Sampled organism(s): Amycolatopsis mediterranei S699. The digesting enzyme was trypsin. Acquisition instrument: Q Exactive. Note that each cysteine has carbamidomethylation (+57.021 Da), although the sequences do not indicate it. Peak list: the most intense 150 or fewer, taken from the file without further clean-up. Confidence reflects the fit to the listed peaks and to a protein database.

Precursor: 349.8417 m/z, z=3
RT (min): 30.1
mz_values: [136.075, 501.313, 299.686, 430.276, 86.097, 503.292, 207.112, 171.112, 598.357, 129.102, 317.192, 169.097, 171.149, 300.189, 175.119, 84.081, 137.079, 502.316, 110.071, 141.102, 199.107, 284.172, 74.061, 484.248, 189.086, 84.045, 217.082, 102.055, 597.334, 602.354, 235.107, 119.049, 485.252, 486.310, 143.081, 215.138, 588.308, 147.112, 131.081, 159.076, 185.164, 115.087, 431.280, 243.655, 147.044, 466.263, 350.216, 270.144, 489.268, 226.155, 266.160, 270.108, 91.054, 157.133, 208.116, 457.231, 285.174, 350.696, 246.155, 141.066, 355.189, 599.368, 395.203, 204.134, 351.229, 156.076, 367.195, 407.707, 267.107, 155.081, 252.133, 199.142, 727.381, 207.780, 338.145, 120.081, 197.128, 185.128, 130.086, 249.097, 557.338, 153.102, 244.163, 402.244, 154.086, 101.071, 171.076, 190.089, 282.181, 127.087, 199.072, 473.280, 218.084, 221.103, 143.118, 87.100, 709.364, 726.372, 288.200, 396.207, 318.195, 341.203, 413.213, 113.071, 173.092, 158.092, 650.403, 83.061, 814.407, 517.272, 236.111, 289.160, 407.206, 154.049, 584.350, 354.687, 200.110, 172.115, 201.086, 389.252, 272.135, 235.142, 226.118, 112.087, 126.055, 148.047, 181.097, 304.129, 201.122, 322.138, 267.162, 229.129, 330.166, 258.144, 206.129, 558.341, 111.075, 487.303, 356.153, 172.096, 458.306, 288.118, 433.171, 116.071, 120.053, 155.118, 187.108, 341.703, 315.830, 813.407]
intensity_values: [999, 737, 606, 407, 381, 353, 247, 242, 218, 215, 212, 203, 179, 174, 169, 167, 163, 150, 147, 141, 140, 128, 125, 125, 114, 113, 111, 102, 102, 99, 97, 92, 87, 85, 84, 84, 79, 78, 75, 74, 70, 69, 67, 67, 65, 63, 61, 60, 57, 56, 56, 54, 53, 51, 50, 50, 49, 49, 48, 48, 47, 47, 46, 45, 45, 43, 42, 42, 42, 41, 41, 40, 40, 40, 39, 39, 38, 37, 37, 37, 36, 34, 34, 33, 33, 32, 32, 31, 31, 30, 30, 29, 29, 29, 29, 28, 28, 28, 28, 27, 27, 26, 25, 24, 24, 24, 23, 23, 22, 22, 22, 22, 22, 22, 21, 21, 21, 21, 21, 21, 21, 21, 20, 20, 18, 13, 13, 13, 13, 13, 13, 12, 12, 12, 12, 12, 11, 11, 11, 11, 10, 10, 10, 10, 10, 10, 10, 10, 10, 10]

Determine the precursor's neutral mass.
The expression (m/z − 1.00728) × 3 evaluates to 1046.503 Da.

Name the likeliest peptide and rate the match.
YASELAEHK
Certainty: 99%
Not ruled out: none found

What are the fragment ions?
[(147.112, "y1"), (74.061, "y1^2"), (284.172, "y2"), (413.213, "y3"), (207.112, "y3^2"), (484.248, "y4"), (597.334, "y5"), (726.372, "y6"), (813.407, "y7"), (407.206, "y7^2"), (235.107, "b2"), (322.138, "b3"), (129.102, "y1-18"), (130.086, "y1-17"), (266.160, "y2-18"), (395.203, "y3-18"), (709.364, "y6-17"), (354.687, "y6-18^2"), (304.129, "b3-18"), (433.171, "b4-18"), (270.108, "internal ASE-18"), (288.118, "internal ASE"), (330.166, "internal SEL"), (338.145, "internal AEH"), (84.045, "imm(E-18)"), (84.081, "imm(K-17)"), (86.097, "imm(L/I)"), (102.055, "imm(E)"), (110.071, "imm(H)"), (136.075, "imm(Y)"), (87.100, "imm(L/I) iso1"), (111.075, "imm(H) iso1"), (137.079, "imm(Y) iso1"), (236.111, "b2 iso1"), (267.162, "y2-18 iso1"), (285.174, "y2 iso1")]
Probably co-isolated: TPALAAR [z=2] - y1 175.119, b2 199.107, y2 246.155, b3 270.144, y3 317.192, y4 430.276, y5 501.313